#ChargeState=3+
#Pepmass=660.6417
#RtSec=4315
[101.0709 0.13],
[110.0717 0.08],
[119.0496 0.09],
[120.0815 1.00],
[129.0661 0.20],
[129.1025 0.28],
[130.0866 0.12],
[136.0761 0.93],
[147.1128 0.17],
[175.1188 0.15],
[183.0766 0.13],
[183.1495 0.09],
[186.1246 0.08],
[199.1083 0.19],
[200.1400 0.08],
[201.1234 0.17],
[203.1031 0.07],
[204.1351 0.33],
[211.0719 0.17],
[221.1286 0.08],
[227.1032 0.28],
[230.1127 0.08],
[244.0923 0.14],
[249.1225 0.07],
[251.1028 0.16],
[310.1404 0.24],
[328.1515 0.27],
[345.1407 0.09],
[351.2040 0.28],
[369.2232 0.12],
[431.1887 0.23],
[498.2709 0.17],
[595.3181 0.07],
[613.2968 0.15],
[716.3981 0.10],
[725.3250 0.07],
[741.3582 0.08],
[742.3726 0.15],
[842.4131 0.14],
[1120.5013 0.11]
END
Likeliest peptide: TNPETFAVDYTQDFFGK, probability 98%
Elemental formula: C91H126N20O30; Calculated mass: 1978.8949 Da; Backbone bonds with an ion: 8 of 16; Neutral mass: 1978.903 Da
Labelled peaks: immonium F = 120.08, immonium Y = 136.08, y2 = 204.14, internal PE = 227.10, y3 = 351.20, y1-H2O = 129.10, internal PET = 328.15, internal PET-H2O = 310.14, internal PE-CO = 199.11, y4 = 498.27, y1 = 147.11, y5 = 613.30, internal QD = 244.09, y7 = 842.41, immonium Q = 101.07, y1-NH3 = 130.09, y9 = 1120.50, internal TQD = 345.14, internal TQ = 230.11, y2-H2O = 186.12, internal TF-CO = 221.13, y6 = 741.36, internal TF = 249.12

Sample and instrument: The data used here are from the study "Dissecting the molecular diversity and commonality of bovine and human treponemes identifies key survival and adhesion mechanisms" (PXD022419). Sample conditions: material: cell pellet. The protease here was trypsin. Mass spectrometer: Q Exactive.